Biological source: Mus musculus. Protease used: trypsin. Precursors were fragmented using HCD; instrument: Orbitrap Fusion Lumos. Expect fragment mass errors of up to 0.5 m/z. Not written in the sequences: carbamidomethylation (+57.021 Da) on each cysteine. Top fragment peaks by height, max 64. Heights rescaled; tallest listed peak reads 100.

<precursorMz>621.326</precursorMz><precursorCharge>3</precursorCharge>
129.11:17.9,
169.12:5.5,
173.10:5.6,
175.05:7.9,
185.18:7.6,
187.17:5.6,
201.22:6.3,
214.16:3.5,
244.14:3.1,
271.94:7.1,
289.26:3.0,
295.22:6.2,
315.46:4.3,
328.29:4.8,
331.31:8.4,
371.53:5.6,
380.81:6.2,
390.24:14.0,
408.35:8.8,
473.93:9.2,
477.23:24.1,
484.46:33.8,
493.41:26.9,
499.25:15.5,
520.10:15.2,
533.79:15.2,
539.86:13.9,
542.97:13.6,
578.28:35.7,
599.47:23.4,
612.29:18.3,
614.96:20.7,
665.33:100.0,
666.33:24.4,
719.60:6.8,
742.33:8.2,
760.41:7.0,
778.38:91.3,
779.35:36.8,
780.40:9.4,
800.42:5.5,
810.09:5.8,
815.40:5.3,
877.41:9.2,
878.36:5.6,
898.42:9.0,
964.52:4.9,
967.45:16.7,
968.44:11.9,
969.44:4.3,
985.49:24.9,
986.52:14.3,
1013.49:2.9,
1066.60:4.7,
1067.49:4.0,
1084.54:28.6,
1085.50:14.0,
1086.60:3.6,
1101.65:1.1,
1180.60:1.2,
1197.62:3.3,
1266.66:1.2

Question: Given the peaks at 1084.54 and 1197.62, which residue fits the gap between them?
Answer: The separation is 113.08, consistent with leucine or isoleucine (L/I) at residue mass 113.08.

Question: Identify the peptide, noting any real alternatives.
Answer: KTTPAPSTNSVLSTSTNR
Certainty: 99%

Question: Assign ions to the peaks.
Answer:
  175.05 y1
  289.26 y2
  331.31 b3
  390.24 y3
  473.93 y9-18(2+)
  477.23 y4
  484.46 b10-18(2+)
  493.41 b10(2+)
  499.25 b5
  533.79 b11-18(2+)
  539.86 y10(2+)
  542.97 b11(2+)
  578.28 y5
  599.47 b12(2+)
  665.33 y6
  760.41 y7-18
  778.38 y7
  779.35 y7 isotope
  877.41 y8
  878.36 y8 isotope
  898.42 b9
  964.52 y9
  967.45 b10-18
  968.44 b10-18 isotope
  985.49 b10
  986.52 b10 isotope
  1066.60 b11-18
  1084.54 b11
  1085.50 b11 isotope
  1180.60 b12-17
  1197.62 b12
  1266.66 y12

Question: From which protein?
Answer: Serine/threonine-protein kinase MARK2 (Mark2, Q05512), residues 462 to 479.

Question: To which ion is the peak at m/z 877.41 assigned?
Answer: m/z 877.41 = y8; the last 8 residues (VLSTSTNR), charge 1+.

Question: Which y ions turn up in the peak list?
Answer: y1, y2, y3, y4, y5, y6, y7, y8, y9, y10 and y12.

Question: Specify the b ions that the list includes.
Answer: b3, b5, b9, b10, b11 and b12.